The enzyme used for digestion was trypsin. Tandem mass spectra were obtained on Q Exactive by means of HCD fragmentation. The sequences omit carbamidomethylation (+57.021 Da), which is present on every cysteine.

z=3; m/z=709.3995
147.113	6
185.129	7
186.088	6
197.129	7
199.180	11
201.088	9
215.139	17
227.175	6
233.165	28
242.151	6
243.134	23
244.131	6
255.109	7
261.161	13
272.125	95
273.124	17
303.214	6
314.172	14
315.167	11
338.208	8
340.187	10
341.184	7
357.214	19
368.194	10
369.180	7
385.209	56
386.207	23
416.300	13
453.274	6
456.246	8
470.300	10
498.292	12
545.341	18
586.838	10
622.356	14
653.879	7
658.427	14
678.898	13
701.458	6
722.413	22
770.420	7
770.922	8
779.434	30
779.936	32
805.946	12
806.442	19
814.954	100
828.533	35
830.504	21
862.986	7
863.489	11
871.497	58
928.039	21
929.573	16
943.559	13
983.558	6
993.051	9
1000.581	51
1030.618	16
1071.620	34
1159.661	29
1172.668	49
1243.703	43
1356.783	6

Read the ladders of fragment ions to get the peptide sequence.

From precursor m/z 709.3995 and charge 3+, the neutral mass comes to 2125.177 Da.

Beginning at water plus a proton (19.018), read the y ions from the C-terminus:
y1 147.113: +128.095 = K
y2 303.214: +156.101 = R
y3 416.300: +113.086 = L/I
y4 545.341: +129.041 = E
y5 658.427: +113.086 = L/I
y7 828.533: +170.106 = a gap (could be A + V, or G + L/I, in either order)
y8 943.559: +115.026 = D
y9 1000.581: +57.022 = G
y10 1071.620: +71.039 = A
y11 1172.668: +101.048 = T
y12 1243.703: +71.035 = A
y13 1356.783: +113.080 = L/I
Subtracting the last y ion from MH+: 769.40 = a gap that this step does not resolve

b ions, from the N-terminus, starting at a proton (1.007):
b(n) 272.125: +271.118 = a gap (could be D + R, in either order)
b(n) 385.209: +113.084 = L/I
b(n) 498.292: +113.083 = L/I

Across the two ladders, b 498.292 to the complement of y 1356.783: 272.12 = a gap that this step does not resolve

Reading, N- to C-terminus: [271.118]LL[272.12]LATAGD[170.106]LELRK (unresolved stretches are given as masses). Each L may be isoleucine.

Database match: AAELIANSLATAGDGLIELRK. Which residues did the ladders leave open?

The gap of 271.118 is AAE, calculated 271.117.
The gap of 272.12 is ANS, calculated 272.112.
The gap of 170.106 is GL, calculated 170.106.
Total: 2125.174 Da calculated, 2125.177 Da from the precursor.

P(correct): 0.99
What each peak is: {"147.113": "y1", "303.214": "y2", "416.300": "y3", "545.341": "y4", "658.427": "y5", "828.533": "y7", "943.559": "y8", "1000.581": "y9", "1071.620": "y10", "1172.668": "y11", "586.838": "y11 2+", "1243.703": "y12", "622.356": "y12 2+", "1356.783": "y13", "678.898": "y13 2+", "722.413": "y14 2+", "779.434": "y15 2+", "814.954": "y16 2+", "871.497": "y17 2+", "928.039": "y18 2+", "272.125": "b3", "385.209": "b4", "498.292": "b5", "983.558": "y9-NH3", "770.922": "y15-NH3 2+", "805.946": "y16-H2O 2+", "806.442": "y16-NH3 2+", "862.986": "y17-NH3 2+", "244.131": "a3", "357.214": "a4", "470.300": "a5", "185.129": "int. IA", "186.088": "int. AN", "199.180": "int. LI-CO", "201.088": "int. AE", "215.139": "int. EL-CO", "227.175": "int. LI", "243.134": "int. EL", "314.172": "int. AEL", "315.167": "int. NSL", "386.207": "int. IANS", "779.936": "y15 2+ 13C", "863.489": "y17-NH3 2+ 13C"}